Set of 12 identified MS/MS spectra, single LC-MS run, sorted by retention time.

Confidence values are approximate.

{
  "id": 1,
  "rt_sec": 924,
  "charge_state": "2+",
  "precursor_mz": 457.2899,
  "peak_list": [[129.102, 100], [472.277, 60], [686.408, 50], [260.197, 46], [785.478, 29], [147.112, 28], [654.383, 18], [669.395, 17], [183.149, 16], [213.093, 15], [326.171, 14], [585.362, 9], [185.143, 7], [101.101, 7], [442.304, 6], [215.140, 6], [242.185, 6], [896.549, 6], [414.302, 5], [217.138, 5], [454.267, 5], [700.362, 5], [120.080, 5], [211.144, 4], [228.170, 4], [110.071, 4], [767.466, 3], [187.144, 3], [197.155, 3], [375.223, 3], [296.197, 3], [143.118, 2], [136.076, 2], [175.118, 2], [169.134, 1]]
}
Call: KLSIPLDK, probability 90%; alternatively KLSIPDLK, probability 10%
Residues the ladder does not order: L6-D7
Assigned peaks, taking the likeliest candidate: 129.102 [y1-18], 147.112 [y1], 242.185 [b2], 326.171 [int. PLD], 375.223 [y3], 442.304 [b4], 454.267 [y4-18], 472.277 [y4], 585.362 [y5], 654.383 [y6-18], 767.466 [b7], 785.478 [y7]

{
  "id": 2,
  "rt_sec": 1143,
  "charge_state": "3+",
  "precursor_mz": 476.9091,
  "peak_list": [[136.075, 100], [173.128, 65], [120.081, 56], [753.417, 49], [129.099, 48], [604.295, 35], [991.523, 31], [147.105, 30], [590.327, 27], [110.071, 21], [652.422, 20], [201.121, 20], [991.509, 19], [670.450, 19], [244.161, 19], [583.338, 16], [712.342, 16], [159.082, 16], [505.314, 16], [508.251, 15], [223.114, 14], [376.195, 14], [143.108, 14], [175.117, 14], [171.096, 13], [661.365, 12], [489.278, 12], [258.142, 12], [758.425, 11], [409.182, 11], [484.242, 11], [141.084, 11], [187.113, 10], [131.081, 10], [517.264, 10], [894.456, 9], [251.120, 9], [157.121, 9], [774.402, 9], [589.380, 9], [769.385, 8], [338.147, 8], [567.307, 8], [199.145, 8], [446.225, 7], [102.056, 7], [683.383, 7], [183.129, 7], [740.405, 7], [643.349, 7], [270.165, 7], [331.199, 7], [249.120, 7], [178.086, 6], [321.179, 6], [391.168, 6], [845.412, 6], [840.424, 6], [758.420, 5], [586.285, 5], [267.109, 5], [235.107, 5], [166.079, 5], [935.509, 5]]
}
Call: EHAAVFGLSADSPK, probability 99%
Residues the ladder does not order: E1-H2, S12-K14
Assigned peaks: 102.056 [a1], 110.071 [immonium H], 120.081 [immonium F], 267.109 [b2], 331.199 [y3], 338.147 [b3], 391.168 [b4-18], 409.182 [b4], 446.225 [y4], 508.251 [b5], 517.264 [y5], 586.285 [y6-18], 604.295 [y6], 712.342 [b7], 774.402 [y8], 894.456 [b9-18]

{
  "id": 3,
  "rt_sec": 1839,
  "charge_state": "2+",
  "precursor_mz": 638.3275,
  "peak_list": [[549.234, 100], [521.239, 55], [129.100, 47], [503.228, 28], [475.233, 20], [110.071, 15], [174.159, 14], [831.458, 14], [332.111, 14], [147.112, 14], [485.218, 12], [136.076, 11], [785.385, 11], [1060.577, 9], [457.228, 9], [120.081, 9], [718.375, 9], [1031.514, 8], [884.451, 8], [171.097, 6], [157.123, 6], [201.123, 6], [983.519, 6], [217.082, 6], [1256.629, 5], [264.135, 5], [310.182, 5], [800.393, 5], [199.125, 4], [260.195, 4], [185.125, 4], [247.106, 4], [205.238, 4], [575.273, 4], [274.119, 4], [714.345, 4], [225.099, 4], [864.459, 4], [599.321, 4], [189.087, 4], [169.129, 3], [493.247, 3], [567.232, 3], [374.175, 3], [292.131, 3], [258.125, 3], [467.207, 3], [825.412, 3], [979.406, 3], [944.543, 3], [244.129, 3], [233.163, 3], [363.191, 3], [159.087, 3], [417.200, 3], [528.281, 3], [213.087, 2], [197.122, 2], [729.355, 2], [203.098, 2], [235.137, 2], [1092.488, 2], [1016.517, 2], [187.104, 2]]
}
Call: TDDIINQLSEK, probability 90%
Residues the ladder does not order: T1-D2, N6-Q7, S9-E10
Assigned peaks: 147.112 [y1], 189.087 [a2], 217.082 [b2], 332.111 [b3], 363.191 [y3], 718.375 [y6], 800.393 [b7], 831.458 [y7], 944.543 [y8]
Likely also present: QYVVADAAFYK/2 at m/z 637.82, with 292.131 [b2], 528.281 [y4], 599.321 [y5], 714.345 [y6], 785.385 [y7], 884.451 [y8], 983.519 [y9]

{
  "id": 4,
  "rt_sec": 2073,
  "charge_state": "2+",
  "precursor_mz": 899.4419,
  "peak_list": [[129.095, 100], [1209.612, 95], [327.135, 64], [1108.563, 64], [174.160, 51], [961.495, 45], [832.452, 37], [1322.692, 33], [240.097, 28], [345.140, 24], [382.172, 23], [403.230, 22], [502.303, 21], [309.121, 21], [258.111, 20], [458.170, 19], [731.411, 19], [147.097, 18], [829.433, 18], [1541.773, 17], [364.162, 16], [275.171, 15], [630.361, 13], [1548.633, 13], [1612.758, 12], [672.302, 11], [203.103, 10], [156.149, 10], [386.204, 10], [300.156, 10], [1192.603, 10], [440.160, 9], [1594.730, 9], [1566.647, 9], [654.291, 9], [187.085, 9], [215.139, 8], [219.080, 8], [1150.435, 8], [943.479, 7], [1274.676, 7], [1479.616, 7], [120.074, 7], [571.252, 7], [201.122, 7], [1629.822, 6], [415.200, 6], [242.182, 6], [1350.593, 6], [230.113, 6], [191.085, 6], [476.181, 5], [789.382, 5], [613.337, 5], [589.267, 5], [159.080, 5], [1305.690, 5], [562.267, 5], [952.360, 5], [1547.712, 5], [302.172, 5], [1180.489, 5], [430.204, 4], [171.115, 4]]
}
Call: EQSMLTFETTQVQGAK, probability 99%
Residues the ladder does not order: E1-Q2, G14-K16
Assigned peaks: 191.085 [int. SM-28], 201.122 [y2-17], 203.103 [int. TT], 215.139 [int. LT], 219.080 [int. SM], 230.113 [a2], 240.097 [b2-18], 258.111 [b2], 275.171 [y3], 345.140 [b3], 386.204 [y4-17], 403.230 [y4], 458.170 [b4-18], 476.181 [b4], 502.303 [y5], 571.252 [b5-18], 589.267 [b5], 613.337 [y6-17], 630.361 [y6], 672.302 [b6-18], 731.411 [y7], 832.452 [y8], 943.479 [y9-18], 961.495 [y9], 1108.563 [y10], 1209.612 [y11], 1322.692 [y12]

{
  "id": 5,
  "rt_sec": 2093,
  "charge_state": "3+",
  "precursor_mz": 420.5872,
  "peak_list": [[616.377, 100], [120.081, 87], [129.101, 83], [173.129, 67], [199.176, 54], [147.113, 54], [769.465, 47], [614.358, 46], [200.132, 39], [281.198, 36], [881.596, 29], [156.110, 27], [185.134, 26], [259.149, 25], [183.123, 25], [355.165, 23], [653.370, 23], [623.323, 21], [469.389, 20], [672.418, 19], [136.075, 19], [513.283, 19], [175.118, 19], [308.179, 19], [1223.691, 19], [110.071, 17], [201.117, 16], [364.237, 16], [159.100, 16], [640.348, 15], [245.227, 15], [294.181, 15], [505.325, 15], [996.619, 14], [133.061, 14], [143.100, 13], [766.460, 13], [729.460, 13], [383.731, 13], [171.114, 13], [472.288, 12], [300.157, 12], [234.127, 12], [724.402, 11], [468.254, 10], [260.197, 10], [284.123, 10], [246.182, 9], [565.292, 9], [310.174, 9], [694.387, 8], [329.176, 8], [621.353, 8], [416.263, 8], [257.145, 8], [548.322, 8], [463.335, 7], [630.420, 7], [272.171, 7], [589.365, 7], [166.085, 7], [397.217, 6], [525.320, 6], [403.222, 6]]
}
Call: [Gln->pyro-Glu]-QVVALLGAHALGK, probability 90%
Residues the ladder does not order: Q1-V3, A4-L5, G7-A8, H9-G12
Assigned peaks: 110.071 [immonium H], 129.101 [y1-18], 147.113 [y1], 310.174 [b3], 383.731 [y8(2+)], 525.320 [y5], 548.322 [b12-18(2+)], 589.365 [b6-18], 653.370 [y7], 766.460 [y8]

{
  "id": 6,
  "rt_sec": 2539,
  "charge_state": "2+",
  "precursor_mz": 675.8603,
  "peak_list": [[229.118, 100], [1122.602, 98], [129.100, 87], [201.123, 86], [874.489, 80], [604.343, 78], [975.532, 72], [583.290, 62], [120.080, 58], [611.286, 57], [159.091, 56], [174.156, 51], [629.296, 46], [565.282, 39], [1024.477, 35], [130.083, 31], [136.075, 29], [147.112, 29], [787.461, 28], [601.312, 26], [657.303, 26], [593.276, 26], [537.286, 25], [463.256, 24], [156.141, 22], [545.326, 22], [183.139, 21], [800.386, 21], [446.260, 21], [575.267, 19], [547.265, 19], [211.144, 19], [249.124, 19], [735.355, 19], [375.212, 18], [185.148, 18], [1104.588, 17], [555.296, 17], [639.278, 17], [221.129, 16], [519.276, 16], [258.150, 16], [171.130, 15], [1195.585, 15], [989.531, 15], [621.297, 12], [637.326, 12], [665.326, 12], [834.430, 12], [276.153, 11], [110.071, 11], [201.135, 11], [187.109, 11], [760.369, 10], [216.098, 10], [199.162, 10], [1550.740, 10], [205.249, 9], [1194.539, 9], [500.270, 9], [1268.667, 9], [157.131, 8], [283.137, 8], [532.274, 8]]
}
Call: VEFTSIEVAVEK, probability 99%
Residues the ladder does not order: V1-E2, I6-E7, A9-V10
Assigned peaks: 120.080 [immonium F], 147.112 [y1], 201.123 [a2], 229.118 [b2], 258.150 [y2-18], 276.153 [y2], 446.260 [y4], 545.326 [y5], 787.461 [y7], 874.489 [y8], 975.532 [y9], 1104.588 [y10-18], 1122.602 [y10]

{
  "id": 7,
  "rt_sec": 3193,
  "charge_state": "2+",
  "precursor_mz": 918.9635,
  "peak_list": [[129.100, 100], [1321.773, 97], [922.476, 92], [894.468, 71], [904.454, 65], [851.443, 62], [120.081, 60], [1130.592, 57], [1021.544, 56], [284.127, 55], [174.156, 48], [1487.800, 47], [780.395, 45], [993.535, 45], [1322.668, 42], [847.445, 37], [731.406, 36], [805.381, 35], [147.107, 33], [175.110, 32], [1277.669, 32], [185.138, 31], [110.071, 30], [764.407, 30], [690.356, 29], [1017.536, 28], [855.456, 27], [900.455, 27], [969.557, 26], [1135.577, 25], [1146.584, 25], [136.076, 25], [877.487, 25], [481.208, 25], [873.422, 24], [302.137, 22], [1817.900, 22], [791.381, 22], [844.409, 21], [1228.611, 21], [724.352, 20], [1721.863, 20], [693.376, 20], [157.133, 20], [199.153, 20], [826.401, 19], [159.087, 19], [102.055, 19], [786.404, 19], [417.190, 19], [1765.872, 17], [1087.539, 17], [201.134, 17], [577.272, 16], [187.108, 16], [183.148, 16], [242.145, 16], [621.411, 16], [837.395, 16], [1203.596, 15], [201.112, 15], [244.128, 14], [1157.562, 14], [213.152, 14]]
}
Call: DSFPIFHVYPTSSLAR, probability 90%
Residues the ladder does not order: D1-F3, P4-I5, T11-R16
Assigned peaks: 110.071 [immonium H], 120.081 [immonium F], 136.076 [immonium Y], 731.406 [y7], 826.401 [b7-18], 844.409 [b7], 894.468 [y8], 993.535 [y9], 1130.592 [y10], 1203.596 [b10], 1277.669 [y11], 1487.800 [y13]

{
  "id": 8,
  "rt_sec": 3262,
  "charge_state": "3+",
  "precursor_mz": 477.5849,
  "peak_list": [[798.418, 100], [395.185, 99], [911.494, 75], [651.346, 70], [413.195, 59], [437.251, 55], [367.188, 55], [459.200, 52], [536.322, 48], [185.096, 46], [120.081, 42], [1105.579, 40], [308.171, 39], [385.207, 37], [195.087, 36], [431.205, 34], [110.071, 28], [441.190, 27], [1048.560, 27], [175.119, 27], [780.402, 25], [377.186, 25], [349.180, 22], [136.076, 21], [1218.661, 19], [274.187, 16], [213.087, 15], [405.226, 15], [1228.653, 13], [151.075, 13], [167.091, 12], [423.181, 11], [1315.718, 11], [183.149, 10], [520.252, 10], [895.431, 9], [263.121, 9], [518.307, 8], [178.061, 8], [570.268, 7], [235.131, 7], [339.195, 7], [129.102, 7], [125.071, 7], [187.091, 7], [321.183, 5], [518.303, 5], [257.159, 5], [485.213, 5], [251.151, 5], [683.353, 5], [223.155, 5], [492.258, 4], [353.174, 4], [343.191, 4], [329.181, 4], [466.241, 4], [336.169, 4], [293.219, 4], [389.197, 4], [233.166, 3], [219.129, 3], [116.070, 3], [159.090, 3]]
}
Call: DPIGHLFDVYVR, probability 99%
Residues the ladder does not order: none
Assigned peaks: 110.071 [immonium H], 120.081 [immonium F], 136.076 [immonium Y], 167.091 [int. GH-28], 175.119 [y1], 195.087 [int. GH], 213.087 [b2], 219.129 [y3(2+)], 223.155 [int. HL-28], 251.151 [int. HL], 257.159 [y2-17], 274.187 [y2], 308.171 [int. IGH], 405.226 [int. PIGH], 437.251 [y3], 492.258 [a5], 518.307 [y4-18], 520.252 [b5], 536.322 [y4], 651.346 [y5], 780.402 [b7], 798.418 [y6], 895.431 [b8], 911.494 [y7], 1048.560 [y8], 1105.579 [y9], 1218.661 [y10], 1315.718 [y11]

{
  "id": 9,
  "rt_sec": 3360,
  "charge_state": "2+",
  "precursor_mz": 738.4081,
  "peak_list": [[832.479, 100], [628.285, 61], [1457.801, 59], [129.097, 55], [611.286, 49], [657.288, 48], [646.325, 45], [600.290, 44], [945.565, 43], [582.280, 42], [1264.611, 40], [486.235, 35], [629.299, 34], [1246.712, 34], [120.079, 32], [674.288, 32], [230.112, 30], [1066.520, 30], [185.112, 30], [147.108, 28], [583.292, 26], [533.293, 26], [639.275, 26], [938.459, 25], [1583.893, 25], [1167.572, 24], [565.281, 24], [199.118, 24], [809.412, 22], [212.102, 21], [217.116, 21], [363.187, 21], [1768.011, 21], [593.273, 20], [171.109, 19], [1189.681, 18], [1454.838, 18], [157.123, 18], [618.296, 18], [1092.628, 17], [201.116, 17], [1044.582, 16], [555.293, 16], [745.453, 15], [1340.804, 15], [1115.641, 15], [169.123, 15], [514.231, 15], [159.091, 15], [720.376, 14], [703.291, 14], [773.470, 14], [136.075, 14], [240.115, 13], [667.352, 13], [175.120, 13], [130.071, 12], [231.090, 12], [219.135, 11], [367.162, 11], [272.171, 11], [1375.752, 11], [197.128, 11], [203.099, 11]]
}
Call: QTGPFISVLGLSEK, probability 99%
Residues the ladder does not order: Q1-T2, V8-L9, G10-L11, S12-K14
Assigned peaks: 120.079 [immonium F], 212.102 [b2-18], 230.112 [b2], 363.187 [y3], 367.162 [b4-17], 514.231 [b5-17], 533.293 [y5], 745.453 [y7], 832.479 [y8], 945.565 [y9], 1092.628 [y10], 1189.681 [y11], 1246.712 [y12]

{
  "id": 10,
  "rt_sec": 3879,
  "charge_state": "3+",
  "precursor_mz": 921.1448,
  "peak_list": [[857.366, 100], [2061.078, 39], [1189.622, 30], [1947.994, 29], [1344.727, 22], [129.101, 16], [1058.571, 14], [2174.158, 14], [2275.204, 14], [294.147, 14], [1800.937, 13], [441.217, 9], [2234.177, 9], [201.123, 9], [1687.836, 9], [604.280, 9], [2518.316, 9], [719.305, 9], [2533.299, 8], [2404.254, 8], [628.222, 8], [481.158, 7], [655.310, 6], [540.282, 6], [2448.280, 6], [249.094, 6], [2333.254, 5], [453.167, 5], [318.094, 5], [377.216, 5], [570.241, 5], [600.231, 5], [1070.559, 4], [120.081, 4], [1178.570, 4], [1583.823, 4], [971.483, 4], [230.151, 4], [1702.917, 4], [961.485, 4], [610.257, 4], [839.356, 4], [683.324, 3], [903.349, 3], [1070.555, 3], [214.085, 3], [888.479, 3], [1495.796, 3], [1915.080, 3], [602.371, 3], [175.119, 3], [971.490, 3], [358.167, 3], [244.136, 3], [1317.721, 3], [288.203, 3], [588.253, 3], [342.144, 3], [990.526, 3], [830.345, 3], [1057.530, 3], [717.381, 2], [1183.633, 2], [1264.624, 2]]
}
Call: DIEETIIFLNNDPTRPAYIEEIR, probability 90%
Residues the ladder does not order: D1-I2, N10-D12, P13-R15, P16-E21
Assigned peaks: 120.081 [immonium F], 175.119 [y1], 201.123 [a2], 288.203 [y2], 570.241 [b5-18], 588.253 [b5], 683.324 [b6-18], 961.485 [b8], 990.526 [y8], 1344.727 [y11], 1687.836 [y14], 1800.937 [y15], 1947.994 [y16], 2061.078 [y17], 2174.158 [y18], 2275.204 [y19], 2404.254 [y20], 2533.299 [y21]

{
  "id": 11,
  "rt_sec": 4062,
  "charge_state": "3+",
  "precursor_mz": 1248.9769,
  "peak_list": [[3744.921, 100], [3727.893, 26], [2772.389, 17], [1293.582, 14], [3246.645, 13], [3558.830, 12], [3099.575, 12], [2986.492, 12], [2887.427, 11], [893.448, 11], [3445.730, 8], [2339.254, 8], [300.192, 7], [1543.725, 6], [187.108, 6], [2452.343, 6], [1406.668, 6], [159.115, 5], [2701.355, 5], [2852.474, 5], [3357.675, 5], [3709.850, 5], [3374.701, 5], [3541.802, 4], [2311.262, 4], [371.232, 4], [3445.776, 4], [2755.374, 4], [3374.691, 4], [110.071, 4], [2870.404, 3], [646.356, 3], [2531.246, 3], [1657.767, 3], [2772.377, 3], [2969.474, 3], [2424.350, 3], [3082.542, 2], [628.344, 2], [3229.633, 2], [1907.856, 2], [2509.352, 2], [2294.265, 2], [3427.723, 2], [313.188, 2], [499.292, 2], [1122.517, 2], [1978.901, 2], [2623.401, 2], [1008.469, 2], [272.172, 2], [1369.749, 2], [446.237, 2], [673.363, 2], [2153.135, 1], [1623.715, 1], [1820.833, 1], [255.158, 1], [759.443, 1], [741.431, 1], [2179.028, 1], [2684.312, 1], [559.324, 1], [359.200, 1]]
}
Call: SVLAQFLVDAGIRPVSIASYNHLGNNDGYNLSSPR, probability 99%
Residues the ladder does not order: S1-V2, G11-I12, R13-V15, S16-I17, G28-Y29, P34-R35
Assigned peaks: 110.071 [immonium H], 159.115 [a2], 187.108 [b2], 272.172 [y2], 300.192 [b3], 313.188 [int. LAQ], 359.200 [y3], 371.232 [b4], 446.237 [y4], 499.292 [b5], 559.324 [y5], 628.344 [b6-18], 646.356 [b6], 673.363 [y6], 741.431 [b7-18], 759.443 [b7], 893.448 [y8], 1008.469 [y9], 1122.517 [y10], 1293.582 [y12], 1406.668 [y13], 1543.725 [y14], 1657.767 [y15], 1820.833 [y16], 1907.856 [y17], 1978.901 [y18], 2179.028 [y20], 2311.262 [a22], 2339.254 [b22], 2424.350 [a23], 2452.343 [b23], 2509.352 [b24], 2531.246 [y23], 2623.401 [b25], 2684.312 [y25-17], 2701.355 [y25], 2755.374 [y26-17], 2772.377 [y26], 2852.474 [b27], 2870.404 [y27-17], 2887.427 [y27], 2969.474 [y28-17], 2986.492 [y28], 3082.542 [y29-17], 3099.575 [y29], 3229.633 [y30-17], 3246.645 [y30], 3357.675 [y31-17], 3374.691 [y31], 3427.723 [y32-18], 3445.730 [y32], 3541.802 [y33-17], 3558.830 [y33], 3744.921 [precursor]

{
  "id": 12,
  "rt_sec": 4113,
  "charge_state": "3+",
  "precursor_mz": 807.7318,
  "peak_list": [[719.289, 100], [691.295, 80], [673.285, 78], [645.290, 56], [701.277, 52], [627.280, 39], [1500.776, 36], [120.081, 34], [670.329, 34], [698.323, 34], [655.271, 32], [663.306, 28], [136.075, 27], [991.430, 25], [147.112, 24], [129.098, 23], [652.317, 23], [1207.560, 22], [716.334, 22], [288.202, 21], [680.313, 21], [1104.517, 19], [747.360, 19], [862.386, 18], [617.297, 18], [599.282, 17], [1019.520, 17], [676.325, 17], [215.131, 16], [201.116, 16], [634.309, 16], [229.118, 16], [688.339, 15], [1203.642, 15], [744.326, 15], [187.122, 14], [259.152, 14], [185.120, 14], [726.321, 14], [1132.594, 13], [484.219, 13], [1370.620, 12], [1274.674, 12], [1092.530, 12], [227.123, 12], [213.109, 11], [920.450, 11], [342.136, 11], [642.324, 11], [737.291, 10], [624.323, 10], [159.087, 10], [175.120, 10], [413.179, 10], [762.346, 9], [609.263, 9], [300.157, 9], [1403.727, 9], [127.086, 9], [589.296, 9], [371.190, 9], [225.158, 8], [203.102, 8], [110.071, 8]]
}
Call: VEAALADAFSTLQIEDASADDLR, probability 99%
Residues the ladder does not order: V1-E2, L5-D7, A8-Q13, A19-D21
Assigned peaks: 120.081 [immonium F], 175.120 [y1], 229.118 [b2], 288.202 [y2], 300.157 [b3], 371.190 [b4], 589.296 [y5], 652.317 [b7-18], 670.329 [b7], 676.325 [y6], 747.360 [y7], 862.386 [y8], 991.430 [y9], 1104.517 [y10]

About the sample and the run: Enzyme: trypsin.